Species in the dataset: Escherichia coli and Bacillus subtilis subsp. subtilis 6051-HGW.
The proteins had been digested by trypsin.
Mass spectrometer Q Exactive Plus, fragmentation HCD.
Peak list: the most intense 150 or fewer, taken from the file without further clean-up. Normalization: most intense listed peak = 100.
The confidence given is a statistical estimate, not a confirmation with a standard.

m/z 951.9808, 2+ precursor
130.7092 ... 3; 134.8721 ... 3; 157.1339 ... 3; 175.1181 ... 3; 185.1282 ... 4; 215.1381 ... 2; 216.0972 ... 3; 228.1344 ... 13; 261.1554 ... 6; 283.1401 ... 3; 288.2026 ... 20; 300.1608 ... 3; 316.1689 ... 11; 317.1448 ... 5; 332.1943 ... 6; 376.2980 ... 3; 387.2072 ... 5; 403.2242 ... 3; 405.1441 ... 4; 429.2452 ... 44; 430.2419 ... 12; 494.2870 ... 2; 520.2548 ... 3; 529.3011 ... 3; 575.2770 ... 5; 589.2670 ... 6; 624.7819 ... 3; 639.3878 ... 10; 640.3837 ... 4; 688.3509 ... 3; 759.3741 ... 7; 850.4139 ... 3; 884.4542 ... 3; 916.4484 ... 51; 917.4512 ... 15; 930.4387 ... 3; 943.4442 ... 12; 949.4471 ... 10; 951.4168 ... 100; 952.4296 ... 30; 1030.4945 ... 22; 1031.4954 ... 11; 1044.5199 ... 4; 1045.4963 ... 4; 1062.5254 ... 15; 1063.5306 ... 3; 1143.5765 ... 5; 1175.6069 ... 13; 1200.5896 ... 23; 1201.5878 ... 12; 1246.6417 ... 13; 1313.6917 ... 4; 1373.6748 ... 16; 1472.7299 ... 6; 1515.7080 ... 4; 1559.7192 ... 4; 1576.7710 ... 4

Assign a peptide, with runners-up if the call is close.
1. GAVVDNTALLTC[Carbamidomethyl]LNEGQK (0.99)

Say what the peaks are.
332.1943: y3 +GQK; 575.2770: y5 +NE; 688.3509: y6 +L; 949.4471: y8 +TC[Carbamidomethyl]; 1062.5254: y9 +L; 1175.6069: y10 +L; 1246.6417: y11 +A; 1576.7710: y14 +DNT; 228.1344: b3 +GAV; 1044.5199: y9-H2O; 1045.4963: y9-NH3; 1559.7192: y14-NH3; 1063.5306: y9 isotope
Probably mixed in: AIMASDLGLNPNSAGSDIR (2+, m/z 951.48): 175.1181: y1; 185.1282: b2; 288.2026: y2; 316.1689: b3; 387.2072: b4; 589.2670: b6; 759.3741: b8; 916.4484: y9; 1030.4945: y10; 1143.5765: y11; 1200.5896: y12